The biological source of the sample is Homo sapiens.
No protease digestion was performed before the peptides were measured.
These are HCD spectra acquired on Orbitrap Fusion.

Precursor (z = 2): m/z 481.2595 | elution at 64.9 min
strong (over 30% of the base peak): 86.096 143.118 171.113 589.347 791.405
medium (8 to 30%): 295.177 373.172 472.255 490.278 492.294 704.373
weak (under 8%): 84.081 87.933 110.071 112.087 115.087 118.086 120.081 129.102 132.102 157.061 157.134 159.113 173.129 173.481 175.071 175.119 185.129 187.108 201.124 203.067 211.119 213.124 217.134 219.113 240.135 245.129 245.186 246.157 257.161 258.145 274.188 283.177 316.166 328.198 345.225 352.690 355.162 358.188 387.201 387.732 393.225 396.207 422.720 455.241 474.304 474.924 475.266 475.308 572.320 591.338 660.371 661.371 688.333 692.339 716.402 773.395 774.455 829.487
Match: GLSDPFARV
Confidence: 0.99
Theoretical neutral mass: 960.5029 Da
Precursor error: +1.6 ppm
Matched intensity: 84%
Cleavages seen: 7 of 8
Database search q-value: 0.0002
From protein: Otoferlin (OTOF, Q9HC10)
Protein's organism: Homo sapiens
Order taken from the database: G1-L2
Ions assigned:
86.096: L/I immonium
112.087: R-NH3 immonium
118.086: y1
120.081: F immonium
143.118: a2
171.113: b2
173.129: int(LS-CO)
175.071: int(SD-CO)
201.124: int(LS)
203.067: int(SD)
217.134: int(PF-CO)
219.113: int(FA)
240.135: b3-H2O
245.129: int(PF)
257.161: y2-NH3
258.145: b3
274.188: y2
295.177: y5++
316.166: int(PFA)
328.198: y3-NH3
345.225: y3
352.690: y6++
355.162: b4-H2O
373.172: b4
387.201: y7-H2O++
396.207: y7++
422.720: b8++
472.255: p-H2O++
475.266: y4-NH3
492.294: y4
572.320: y5-NH3
589.347: y5
688.333: b7
704.373: y6
773.395: y7-H2O
791.405: y7